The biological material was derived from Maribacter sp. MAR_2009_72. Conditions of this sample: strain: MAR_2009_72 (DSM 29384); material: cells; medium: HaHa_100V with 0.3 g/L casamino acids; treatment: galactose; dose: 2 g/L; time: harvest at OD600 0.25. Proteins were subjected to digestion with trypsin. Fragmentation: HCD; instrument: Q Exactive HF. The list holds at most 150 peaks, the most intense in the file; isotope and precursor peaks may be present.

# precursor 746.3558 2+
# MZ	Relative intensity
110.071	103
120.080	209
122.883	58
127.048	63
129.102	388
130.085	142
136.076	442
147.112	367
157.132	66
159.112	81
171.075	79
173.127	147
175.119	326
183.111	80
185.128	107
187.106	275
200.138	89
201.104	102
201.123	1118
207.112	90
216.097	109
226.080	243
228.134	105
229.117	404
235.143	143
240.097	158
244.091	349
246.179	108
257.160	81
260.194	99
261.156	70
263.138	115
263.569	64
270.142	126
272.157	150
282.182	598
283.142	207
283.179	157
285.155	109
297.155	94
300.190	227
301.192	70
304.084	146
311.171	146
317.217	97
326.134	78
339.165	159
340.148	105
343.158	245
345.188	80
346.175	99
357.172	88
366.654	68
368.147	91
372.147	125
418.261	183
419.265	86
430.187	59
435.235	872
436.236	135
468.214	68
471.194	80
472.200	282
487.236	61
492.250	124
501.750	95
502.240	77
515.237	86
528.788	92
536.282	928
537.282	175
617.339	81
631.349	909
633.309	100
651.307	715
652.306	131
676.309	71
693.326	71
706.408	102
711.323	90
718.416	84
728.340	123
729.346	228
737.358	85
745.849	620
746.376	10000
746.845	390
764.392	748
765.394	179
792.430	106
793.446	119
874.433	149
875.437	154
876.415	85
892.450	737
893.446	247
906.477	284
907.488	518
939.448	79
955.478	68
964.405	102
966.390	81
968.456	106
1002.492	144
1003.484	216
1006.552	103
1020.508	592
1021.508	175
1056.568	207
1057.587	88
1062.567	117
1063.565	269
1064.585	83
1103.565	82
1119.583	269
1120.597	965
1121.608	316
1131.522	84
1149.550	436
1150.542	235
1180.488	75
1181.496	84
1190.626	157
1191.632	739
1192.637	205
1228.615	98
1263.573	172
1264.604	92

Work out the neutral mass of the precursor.
The expression (m/z − 1.00728) × 2 evaluates to 1490.697 Da.

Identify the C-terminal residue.
It is arginine (R).

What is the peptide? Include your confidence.
- DLNEQQLDTPYR - 0.99

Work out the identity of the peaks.
136.076 imm Y, 175.119 y1, 200.138 int(LN-CO), 201.123 a2, 216.097 int(NE-CO), 226.080 int(NE-H2O), 228.134 int(LN), 229.117 b2, 244.091 int(NE), 326.134 b3-NH3, 343.158 b3, 372.147 int(NEQ), 435.235 y3, 436.236 y3 isotope, 472.200 b4, 501.750 y8-H2O++, 502.240 y8-NH3++, 536.282 y4, 537.282 y4 isotope, 651.307 y5, 652.306 y5 isotope, 764.392 y6, 765.394 y6 isotope, 874.433 y7-H2O, 875.437 y7-H2O isotope, 892.450 y7, 893.446 y7 isotope, 1002.492 y8-H2O, 1003.484 y8-NH3, 1020.508 y8, 1021.508 y8 isotope, 1149.550 y9